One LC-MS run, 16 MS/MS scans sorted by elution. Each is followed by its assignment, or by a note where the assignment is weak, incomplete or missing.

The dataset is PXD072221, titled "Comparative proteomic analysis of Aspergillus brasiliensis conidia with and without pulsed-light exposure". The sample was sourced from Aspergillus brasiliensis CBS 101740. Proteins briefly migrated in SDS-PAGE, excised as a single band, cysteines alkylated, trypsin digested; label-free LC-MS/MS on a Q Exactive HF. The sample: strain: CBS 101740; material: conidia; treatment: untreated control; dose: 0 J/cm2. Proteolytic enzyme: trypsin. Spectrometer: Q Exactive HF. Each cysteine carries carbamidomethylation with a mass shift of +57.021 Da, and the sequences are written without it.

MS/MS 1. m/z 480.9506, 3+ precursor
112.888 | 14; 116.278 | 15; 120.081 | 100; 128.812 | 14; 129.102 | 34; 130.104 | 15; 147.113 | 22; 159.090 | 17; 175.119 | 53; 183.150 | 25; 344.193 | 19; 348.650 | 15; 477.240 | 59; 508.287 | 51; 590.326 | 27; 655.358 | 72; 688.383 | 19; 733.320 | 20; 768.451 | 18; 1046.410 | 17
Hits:
1) KKTFPALFGLYR (prob. 90%)
Modifications: none
Residues whose order the peaks leave open: T3-L7, G9-Y11
Peak assignments:
120.081,imm. F
129.102,b(2)++
175.119,y(1)+
508.287,y(4)+
655.358,y(5)+

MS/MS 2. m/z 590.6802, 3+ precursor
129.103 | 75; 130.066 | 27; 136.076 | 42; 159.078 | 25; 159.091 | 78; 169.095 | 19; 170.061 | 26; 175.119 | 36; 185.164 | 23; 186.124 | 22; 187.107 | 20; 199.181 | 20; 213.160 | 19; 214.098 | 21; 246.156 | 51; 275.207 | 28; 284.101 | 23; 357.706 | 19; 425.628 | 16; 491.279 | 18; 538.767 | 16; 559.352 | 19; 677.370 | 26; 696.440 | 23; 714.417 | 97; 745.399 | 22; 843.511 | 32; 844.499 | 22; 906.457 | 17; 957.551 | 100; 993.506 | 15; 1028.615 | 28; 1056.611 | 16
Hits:
1) VLIRVDFNVPLNDKK (prob. 90%)
Modifications: none
Residues whose order the peaks leave open: V1-L2, I3-D6, P10-D13
Peak assignments:
129.103,y(1)-H2O+
185.164,a(2)+
187.107,y(3)-NH3++
213.160,b(2)+
275.207,y(2)+
357.706,y(6)++
696.440,b(6)+
714.417,y(6)+
843.511,b(7)+
957.551,b(8)+
1056.611,b(9)+

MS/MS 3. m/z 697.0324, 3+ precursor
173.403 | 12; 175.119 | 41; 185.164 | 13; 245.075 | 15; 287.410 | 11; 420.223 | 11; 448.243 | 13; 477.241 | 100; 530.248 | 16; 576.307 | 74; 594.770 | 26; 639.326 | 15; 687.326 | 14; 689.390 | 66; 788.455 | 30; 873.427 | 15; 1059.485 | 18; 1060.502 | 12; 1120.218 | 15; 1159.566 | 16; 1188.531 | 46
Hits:
1) DSGLEKSQVDEIVLVGGSTR (prob. 90%)
Modifications: none
Residues whose order the peaks leave open: D1-D10, G17-T19
Peak assignments:
175.119,y(1)+
245.075,int. DE
420.223,y(4)+
477.241,y(5)+
530.248,b(10)++
576.307,y(6)+
594.770,b(11)++
689.390,y(7)+
788.455,y(8)+
1059.485,b(10)+
1188.531,b(11)+

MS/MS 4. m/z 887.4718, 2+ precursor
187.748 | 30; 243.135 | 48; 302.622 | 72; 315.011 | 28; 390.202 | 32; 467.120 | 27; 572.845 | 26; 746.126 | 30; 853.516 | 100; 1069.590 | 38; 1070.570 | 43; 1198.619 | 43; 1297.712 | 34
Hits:
1) IEFSVESEPLGTAGPLK (prob. 90%)
Modifications: none
Residues whose order the peaks leave open: I1-E2, V5-E6, S7-E8, P9-K17
Peak assignments:
243.135,b(2)+
390.202,b(3)+
853.516,y(9)+
1069.590,y(11)+
1297.712,y(13)+

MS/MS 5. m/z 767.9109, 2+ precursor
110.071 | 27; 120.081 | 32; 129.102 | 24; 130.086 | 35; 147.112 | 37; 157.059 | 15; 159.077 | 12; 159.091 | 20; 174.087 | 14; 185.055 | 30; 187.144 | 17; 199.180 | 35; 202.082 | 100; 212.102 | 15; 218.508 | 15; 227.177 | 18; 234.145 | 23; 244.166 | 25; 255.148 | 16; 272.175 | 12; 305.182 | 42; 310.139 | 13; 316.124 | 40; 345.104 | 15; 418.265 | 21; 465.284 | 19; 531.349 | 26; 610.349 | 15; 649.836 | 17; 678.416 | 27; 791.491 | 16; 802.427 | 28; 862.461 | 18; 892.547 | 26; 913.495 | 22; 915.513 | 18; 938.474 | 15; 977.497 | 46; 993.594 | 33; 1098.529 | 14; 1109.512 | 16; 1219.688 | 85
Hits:
1) NSNPETTLFLIASK (prob. 99%)
Modifications: none
Residues whose order the peaks leave open: N1-S2, P4-E5, T7-L8
Peak assignments:
120.081,imm. F
129.102,y(1)-H2O+
130.086,y(1)-NH3+
147.112,y(1)+
159.077,int. AS
174.087,a(2)+
185.055,b(2)-NH3+
199.180,int. LI-CO
202.082,b(2)+
212.102,int. NP
227.177,int. LI
234.145,y(2)+
305.182,y(3)+
316.124,b(3)+
418.265,y(4)+
531.349,y(5)+
610.349,y(11)++
678.416,y(6)+
892.547,y(8)+
993.594,y(9)+
1219.688,y(11)+

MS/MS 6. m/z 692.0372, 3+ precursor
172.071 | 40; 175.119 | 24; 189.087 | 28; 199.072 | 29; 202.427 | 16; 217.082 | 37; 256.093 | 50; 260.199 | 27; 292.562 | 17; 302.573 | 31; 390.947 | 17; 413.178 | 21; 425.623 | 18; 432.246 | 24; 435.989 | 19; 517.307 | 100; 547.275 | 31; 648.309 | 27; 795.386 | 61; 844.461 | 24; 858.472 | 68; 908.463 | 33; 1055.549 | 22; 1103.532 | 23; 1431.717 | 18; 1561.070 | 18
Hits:
1) DTGIGMTKADLINNLGTIAR (prob. 90%)
Modifications: none
Residues whose order the peaks leave open: D1-T2, G3-I4, G5-L11, N13-L15, G16-A19
Peak assignments:
175.119,y(1)+
189.087,a(2)+
199.072,b(2)-H2O+
217.082,b(2)+
256.093,b(3)-H2O+
517.307,y(5)+
844.461,y(16)++
858.472,y(8)+
1103.532,b(11)+

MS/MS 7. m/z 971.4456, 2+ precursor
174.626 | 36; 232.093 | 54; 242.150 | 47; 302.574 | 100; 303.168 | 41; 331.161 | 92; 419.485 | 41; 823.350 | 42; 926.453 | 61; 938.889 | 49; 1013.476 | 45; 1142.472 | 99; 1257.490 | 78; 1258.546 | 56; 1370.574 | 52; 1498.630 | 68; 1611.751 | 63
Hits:
1) SSGVIQLDGFDQEDFER (prob. 90%)
Modifications: none
Residues whose order the peaks leave open: S1-G3, G9-D11, Q12-R17
Peak assignments:
232.093,b(3)+
242.150,int. IQ
331.161,b(4)+
823.350,y(6)+
1142.472,y(9)+
1257.490,y(10)+
1370.574,y(11)+
1498.630,y(12)+
1611.751,y(13)+

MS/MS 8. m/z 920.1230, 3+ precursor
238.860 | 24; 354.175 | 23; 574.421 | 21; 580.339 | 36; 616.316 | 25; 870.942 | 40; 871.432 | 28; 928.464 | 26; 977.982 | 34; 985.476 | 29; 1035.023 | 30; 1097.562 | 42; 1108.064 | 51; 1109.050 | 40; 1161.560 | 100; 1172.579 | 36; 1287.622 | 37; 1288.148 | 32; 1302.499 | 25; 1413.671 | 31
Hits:
1) NAGTAEFLVDQQNRYYFIEINPR (prob. 60%)
Peak assignments:
870.942,y(13)++
928.464,y(14)++
977.982,y(15)++
1108.064,y(17)++
1172.579,y(18)++

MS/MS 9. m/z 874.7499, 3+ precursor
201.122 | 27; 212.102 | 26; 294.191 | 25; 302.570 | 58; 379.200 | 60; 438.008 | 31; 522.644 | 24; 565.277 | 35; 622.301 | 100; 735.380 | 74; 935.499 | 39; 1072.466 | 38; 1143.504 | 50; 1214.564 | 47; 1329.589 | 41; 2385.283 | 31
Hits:
1) TVYVEHDLDAADTEQTVIGWTMK (prob. 90%)
Modifications: none
Residues whose order the peaks leave open: T1-V2, Y3-A11, T13-Q15, T16-V17, T21-K23
Peak assignments:
201.122,b(2)+
379.200,y(3)+
565.277,y(4)+
622.301,y(5)+
735.380,y(6)+
935.499,y(8)+
1214.564,b(11)+
1329.589,b(12)+

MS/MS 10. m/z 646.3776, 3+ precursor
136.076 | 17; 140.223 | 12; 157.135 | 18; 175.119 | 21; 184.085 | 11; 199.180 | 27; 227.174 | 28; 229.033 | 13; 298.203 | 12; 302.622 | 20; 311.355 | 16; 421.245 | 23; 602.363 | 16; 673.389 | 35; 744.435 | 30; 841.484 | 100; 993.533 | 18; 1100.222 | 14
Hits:
1) LLVGQNGILSTPAASNLIR (prob. 90%)
Modifications: none
Residues whose order the peaks leave open: V3-T11, S15-I18
Peak assignments:
175.119,y(1)+
199.180,a(2)+
227.174,b(2)+
421.245,y(8)++
602.363,y(5)+
673.389,y(6)+
744.435,y(7)+
841.484,y(8)+

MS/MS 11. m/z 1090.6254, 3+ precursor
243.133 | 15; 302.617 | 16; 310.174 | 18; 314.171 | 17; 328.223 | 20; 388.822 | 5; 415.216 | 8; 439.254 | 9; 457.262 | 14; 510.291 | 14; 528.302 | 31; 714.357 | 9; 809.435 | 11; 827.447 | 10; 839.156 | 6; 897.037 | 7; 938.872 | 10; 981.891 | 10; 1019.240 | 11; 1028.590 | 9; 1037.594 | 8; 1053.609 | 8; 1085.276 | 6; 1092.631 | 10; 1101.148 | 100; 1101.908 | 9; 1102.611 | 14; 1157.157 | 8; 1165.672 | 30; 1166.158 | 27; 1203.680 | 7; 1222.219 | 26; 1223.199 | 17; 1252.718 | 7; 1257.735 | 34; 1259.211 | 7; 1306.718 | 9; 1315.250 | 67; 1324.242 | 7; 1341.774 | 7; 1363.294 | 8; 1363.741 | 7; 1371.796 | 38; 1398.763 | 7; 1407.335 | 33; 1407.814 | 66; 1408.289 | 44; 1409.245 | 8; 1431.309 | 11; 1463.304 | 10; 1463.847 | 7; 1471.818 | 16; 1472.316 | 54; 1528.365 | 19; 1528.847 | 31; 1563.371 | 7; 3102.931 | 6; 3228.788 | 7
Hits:
1) TLLEAIDAIEPPVRPANKPLRLPLQDVYK (prob. 90%)
Modifications: none
Residues whose order the peaks leave open: T1-L2, P11-K18, P19-D26, Y28-K29
Peak assignments:
243.133,int. LE
310.174,y(2)+
314.171,int. LEA
328.223,b(3)+
439.254,b(4)-H2O+
457.262,b(4)+
510.291,b(5)-H2O+
528.302,b(5)+
809.435,b(8)-H2O+
827.447,b(8)+
1019.240,y(27)+++
1092.631,y(19)-NH3++
1101.148,y(19)++
1157.157,y(20)-NH3++
1165.672,y(20)++
1222.219,y(21)++
1257.735,y(22)++
1306.718,y(23)-NH3++
1315.250,y(23)++
1341.774,y(11)+
1363.294,y(24)-NH3++
1371.796,y(24)++
1431.309,b(26)++
1463.304,y(26)-NH3++
1471.818,y(26)++
1472.316,b(27)-NH3++
1528.365,y(27)++

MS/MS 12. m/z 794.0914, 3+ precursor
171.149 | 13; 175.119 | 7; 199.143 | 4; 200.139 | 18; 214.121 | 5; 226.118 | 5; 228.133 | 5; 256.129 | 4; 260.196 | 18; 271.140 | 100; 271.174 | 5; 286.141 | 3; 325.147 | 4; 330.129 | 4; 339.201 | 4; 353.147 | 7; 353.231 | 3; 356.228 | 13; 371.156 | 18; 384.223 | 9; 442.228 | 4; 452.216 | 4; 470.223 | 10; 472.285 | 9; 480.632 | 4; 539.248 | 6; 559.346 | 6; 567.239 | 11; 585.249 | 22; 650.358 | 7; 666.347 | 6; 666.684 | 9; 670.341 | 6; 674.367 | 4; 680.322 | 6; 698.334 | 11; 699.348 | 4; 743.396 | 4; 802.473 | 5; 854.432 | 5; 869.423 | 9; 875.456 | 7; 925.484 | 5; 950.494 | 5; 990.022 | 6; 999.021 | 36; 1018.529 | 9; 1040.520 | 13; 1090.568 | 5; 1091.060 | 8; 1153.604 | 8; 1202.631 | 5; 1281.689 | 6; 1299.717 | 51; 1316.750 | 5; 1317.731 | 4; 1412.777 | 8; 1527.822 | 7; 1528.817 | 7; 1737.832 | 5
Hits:
1) GVNLPGTDVDLPALSEKDIADLK (prob. 99%)
Modifications: none
Residues whose order the peaks leave open: G1-N3, G6-V9, P12-L14, S15-E16, I19-D21, L22-K23
Peak assignments:
200.139,int. NL-CO
228.133,int. NL
256.129,int. PGT
260.196,y(2)+
271.140,b(3)+
271.174,y(5)-H2O++
330.129,int. DVD
356.228,a(4)+
371.156,int. PGTD
384.223,b(4)+
470.223,int. PGTDV
559.346,y(5)+
585.249,int. PGTDVD
650.358,y(12)++
674.367,y(6)+
802.473,y(7)+
950.494,y(18)++
990.022,y(19)-H2O++
999.021,y(19)++
1018.529,y(9)+
1153.604,y(22)-NH3++
1281.689,y(12)-H2O+
1299.717,y(12)+
1412.777,y(13)+
1527.822,y(14)+
1528.817,y(14)+ M+1

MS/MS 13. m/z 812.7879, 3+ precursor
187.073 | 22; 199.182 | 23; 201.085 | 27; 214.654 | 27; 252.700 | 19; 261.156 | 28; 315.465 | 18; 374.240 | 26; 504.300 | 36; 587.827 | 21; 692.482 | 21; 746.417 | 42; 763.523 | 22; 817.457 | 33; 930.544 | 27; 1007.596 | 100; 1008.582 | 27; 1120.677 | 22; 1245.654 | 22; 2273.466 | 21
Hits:
1) RPLVIIAEDIEGEALAVCILNK (prob. 90%)
Modifications: only the fixed ones
Residues whose order the peaks leave open: R1-I6, E8-D9, E11-A14, V17-I19, N21-K22
Peak assignments:
187.073,int. EG
201.085,int. AE
261.156,y(2)+
374.240,y(3)+
504.300,b(9)++
692.482,b(6)+
746.417,y(6)+
763.523,b(7)+
817.457,y(7)+
930.544,y(8)+
1007.596,b(9)+
1120.677,b(10)+

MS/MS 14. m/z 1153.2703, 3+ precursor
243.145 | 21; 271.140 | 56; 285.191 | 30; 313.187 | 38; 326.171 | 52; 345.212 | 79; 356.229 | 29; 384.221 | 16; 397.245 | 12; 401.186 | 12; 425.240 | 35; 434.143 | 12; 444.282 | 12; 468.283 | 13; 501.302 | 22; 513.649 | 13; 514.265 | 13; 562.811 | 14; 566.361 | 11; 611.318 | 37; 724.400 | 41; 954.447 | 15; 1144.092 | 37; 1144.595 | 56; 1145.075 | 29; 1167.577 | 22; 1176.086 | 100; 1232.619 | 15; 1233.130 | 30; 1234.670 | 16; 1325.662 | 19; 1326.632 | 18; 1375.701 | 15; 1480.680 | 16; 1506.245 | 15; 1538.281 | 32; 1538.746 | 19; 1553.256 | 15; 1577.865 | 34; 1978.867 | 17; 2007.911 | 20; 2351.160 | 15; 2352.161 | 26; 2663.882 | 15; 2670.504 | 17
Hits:
1) AGAIAPLDVWIPAGNTGM[+15.9949]EPGKTSFFQALGVPTK (prob. 90%)
Modifications: oxidation on M18
Residues whose order the peaks leave open: A1-I4, P6-V9, I11-E19, P20-S24, F25-L29, P32-K34
Peak assignments:
285.191,a(4)+
313.187,b(4)+
326.171,int. PLD
345.212,y(3)+
356.229,a(5)+
384.221,b(5)+
425.240,int. PLDV
444.282,y(4)+
501.302,y(5)+
514.265,int. LDVW
611.318,int. PLDVW
724.400,int. PLDVWI
1167.577,b(24)-NH3++
1176.086,b(24)++
1232.619,y(24)++
1233.130,y(24)++ M+1
1325.662,y(25)++
1577.865,y(15)+
2351.160,b(24)+
2352.161,b(24)+ M+1

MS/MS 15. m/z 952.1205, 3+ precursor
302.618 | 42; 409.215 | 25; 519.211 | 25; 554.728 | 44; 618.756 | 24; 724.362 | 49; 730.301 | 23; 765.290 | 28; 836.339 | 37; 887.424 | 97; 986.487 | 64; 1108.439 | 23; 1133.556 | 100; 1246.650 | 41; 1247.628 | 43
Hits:
1) WM[+15.9949]M[+15.9949]GNLASGGAAGATSLLFVYSLDYAR (prob. 90%)
Modifications: oxidation on M2 and oxidation on M3
Residues whose order the peaks leave open: W1-L6, S8-A11, A12-L17, S22-D24, Y25-R27
Peak assignments:
409.215,y(3)+
724.362,y(6)+
765.290,b(6)+
836.339,b(7)+
887.424,y(7)+
986.487,y(8)+
1108.439,b(11)+
1133.556,y(9)+
1246.650,y(10)+

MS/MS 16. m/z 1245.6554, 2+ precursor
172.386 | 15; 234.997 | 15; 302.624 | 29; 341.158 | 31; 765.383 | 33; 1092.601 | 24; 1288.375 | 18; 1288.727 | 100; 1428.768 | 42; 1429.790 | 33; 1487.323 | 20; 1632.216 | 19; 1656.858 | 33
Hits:
1) WTAINALDLGM[+15.9949]PVTLIGEAVFSR (prob. 60%)
Peak assignments:
341.158,b(3)-H2O+
765.383,y(7)+
1092.601,y(10)+
1288.727,y(12)+